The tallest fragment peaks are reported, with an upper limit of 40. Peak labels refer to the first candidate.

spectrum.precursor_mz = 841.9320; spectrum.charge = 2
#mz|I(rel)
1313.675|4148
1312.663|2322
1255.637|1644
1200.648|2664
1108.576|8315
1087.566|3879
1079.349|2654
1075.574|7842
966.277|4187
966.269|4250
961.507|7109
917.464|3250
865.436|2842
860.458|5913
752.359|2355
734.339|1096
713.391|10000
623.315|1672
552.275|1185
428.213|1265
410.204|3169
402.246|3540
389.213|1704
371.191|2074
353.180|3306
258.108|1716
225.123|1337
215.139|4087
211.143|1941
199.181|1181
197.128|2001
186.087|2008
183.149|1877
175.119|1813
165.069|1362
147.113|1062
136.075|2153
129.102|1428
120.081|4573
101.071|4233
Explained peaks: 175.119 = y1, 402.246 = y3, 713.391 = y6, 860.458 = y7, 961.507 = y8, 1108.576 = y9, 1255.637 = y10, 1312.663 = y11, 371.191 = b3, 428.213 = b4, 225.123 = b2-H2O, 353.180 = b3-H2O, 410.204 = b4-H2O, 215.139 = a2, 186.087 = int. QG, 197.128 = int. PV, 101.071 = imm(Q), 120.081 = imm(F)
Candidate: EIQGFFTFPVDNLR
ID confidence: 0.99
Mods: none
Elemental formula: C79H115N19O22
Theoretical neutral mass: 1681.8464 Da
Mass error: +1.8 ppm
Matched intensity: 55%
Bonds covered: 8 of 13
Neutral mass: 1681.849 Da

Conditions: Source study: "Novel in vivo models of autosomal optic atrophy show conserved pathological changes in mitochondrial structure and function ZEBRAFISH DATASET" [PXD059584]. The analysed material came from Danio rerio. Sample conditions: material: larval heads. Proteolysis: trypsin. Spectra from Q Exactive. Multiply charged fragments may be listed at their singly charged m/z, since the data were charge-deconvoluted.